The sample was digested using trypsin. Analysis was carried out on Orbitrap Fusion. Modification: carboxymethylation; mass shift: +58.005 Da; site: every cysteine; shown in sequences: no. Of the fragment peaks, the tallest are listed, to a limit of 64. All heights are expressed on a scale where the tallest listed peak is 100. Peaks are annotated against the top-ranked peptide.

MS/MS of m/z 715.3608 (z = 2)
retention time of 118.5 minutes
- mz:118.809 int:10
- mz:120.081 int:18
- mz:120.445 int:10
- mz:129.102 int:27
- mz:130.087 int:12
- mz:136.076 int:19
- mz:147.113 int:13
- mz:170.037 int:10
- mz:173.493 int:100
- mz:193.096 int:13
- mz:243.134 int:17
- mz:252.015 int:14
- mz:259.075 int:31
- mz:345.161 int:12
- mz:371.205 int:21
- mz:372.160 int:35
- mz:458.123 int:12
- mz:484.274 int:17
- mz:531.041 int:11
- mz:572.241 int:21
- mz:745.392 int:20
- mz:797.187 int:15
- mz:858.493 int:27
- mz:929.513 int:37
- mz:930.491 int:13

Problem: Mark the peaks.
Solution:
120.08 → immonium F
129.10 → y1-H2O
130.09 → y1-NH3
147.11 → y1
243.13 → int. LE
259.08 → b2
371.21 → y3
372.16 → b3
572.24 → b5
745.39 → y6
858.49 → y7
929.51 → y8

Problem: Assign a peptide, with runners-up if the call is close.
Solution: [Gln->pyro-Glu]-QM[Oxidation]LEALNFLHSK (confident, 99%)

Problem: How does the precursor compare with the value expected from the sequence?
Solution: m/z (calc) = 715.3608; error = -0.1 ppm.

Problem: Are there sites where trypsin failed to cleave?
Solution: No missed cleavages.

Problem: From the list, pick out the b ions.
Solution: b2, b3 and b5.